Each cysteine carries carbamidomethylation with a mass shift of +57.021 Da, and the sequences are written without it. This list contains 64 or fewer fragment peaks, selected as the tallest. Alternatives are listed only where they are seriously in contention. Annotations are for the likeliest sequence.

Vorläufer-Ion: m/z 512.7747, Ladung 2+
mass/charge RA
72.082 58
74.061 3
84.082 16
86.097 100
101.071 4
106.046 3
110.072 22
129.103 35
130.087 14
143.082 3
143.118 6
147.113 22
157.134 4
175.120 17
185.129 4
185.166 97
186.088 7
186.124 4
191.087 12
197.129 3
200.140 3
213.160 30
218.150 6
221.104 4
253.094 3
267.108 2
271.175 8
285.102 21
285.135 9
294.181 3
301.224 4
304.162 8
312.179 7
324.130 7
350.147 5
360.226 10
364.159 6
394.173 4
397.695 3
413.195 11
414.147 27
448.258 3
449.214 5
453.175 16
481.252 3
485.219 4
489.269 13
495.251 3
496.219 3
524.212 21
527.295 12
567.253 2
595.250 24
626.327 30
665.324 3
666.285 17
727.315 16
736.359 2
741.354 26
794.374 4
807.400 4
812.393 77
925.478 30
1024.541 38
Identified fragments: y1 = 147.113, y2 = 218.150, y4 = 360.226, y5 = 489.269, y6 = 626.327, y7 = 741.354, y8 = 812.393, y9 = 925.478, b2 = 213.160, b6 = 665.324, b7 = 736.359, b8 = 807.400, y1-18 = 129.103, y1-17 = 130.087, y2-18 = 200.140, y3-18 = 271.175, y8-18 = 794.374, y8-18(2+) = 397.695, a2 = 185.166, parent = 1024.541, internal AA = 143.082, internal IA-28 = 157.134, internal IA = 185.129, internal DH = 253.094, internal HE = 267.108, internal ADH = 324.130, internal ADHE = 453.175, imm(V) = 72.082, imm(K-17) = 84.082, imm(L/I) = 86.097, imm(H) = 110.072
Possible sequences:
- VIADHEAAAK (firm)
PTMs: none
Mass error: -0.1 ppm
Intensity explained: 71%
Bonds covered: 9 of 9
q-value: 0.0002
Observed mass: 1023.535 Da
Stretches of unproven order: none

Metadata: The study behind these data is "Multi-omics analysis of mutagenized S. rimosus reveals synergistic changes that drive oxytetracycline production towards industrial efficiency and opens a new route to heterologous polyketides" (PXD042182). Organism(s): Streptomyces rimosus subsp. rimosus. Glass-bead lysis in ammonium bicarbonate, trifluoroethanol, DTT/iodoacetamide, trypsin digestion, SepPak cleanup; nanoLC C18 67 min gradient on Q Exactive Plus, data-dependent top 10 HCD; MaxQuant label-free quantification. Sample details: material: cells. Protein digestion was performed with trypsin. Processing: isotope clusters collapsed and converted to charge 1; other peaks left as measured.